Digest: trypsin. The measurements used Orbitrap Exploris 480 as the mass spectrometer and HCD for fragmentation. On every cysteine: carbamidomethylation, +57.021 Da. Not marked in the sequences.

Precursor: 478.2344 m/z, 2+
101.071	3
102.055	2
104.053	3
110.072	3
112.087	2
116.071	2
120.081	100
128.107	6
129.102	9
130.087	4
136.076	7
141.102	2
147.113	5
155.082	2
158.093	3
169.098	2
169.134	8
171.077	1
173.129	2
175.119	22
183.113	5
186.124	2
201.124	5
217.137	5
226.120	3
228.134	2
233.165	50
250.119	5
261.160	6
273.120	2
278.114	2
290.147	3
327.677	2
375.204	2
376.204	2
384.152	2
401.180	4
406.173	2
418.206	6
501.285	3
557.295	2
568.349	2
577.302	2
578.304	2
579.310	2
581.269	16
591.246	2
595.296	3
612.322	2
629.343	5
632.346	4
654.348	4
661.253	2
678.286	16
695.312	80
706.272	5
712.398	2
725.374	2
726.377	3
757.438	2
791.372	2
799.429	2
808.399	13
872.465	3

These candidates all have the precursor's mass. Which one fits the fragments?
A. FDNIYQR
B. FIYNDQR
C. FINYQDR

C
The matched b and y ions number 2 for A, 5 for B and 8 for C.

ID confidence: 99%
Annotated peaks: 120.081 [Imm-F], 695.312 [y5], 233.165 [a2], 175.119 [y1], 581.269 [y4], 678.286 [y5-NH3], 808.399 [y6], 136.076 [Imm-Y], 261.160 [b2], 418.206 [y3], 250.119 [NY-CO internal], 401.180 [y3-NH3], 101.071 [Imm-Q], 290.147 [y2], 158.093 [y1-NH3], 278.114 [NY internal], 406.173 [NYQ internal], 112.087 [Imm-R-NH3], 228.134 [IN internal], 791.372 [y6-NH3], 273.120 [y2-NH3], 375.204 [b3]